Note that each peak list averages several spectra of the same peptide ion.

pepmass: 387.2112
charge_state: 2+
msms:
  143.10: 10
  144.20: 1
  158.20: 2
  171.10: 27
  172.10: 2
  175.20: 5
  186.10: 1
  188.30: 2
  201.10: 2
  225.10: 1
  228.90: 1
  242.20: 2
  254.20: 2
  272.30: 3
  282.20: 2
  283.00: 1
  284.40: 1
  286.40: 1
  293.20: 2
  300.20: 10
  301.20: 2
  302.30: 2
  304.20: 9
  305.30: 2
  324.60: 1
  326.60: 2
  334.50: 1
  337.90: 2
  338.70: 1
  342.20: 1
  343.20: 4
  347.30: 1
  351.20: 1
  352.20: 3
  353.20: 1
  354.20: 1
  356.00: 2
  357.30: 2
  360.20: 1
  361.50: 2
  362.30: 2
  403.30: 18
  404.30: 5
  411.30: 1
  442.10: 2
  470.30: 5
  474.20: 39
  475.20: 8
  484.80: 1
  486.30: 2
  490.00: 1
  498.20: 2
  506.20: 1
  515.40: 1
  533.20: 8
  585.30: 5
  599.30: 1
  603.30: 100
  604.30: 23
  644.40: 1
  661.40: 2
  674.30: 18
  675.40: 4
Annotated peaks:
mz,ion
143.10,a2
171.10,b2
175.20,y1
272.30,a3
282.20,b3-H2O
300.20,b3
304.20,y2
337.90,y6²⁺
343.20,a4
403.30,y3
404.30,y3+i
470.30,b5
474.20,y4
475.20,y4+i
585.30,y5-H2O
603.30,y5
604.30,y5+i
674.30,y6
675.40,y6+i
Peptide: VAEAVER, 99%
Molecular formula: C32H56N10O12 | Theoretical neutral mass: 772.4079 Da | Bonds covered: 6 of 6 | Source protein: Histidinol dehydrogenase (hisD, P06988) | Position in protein: 281-287 | Organism: Escherichia coli | Order taken from the database: none

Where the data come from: The specimen is from Escherichia coli. Ion dissociation was performed by CID. Fragment m/z values are accurate only to about 0.5.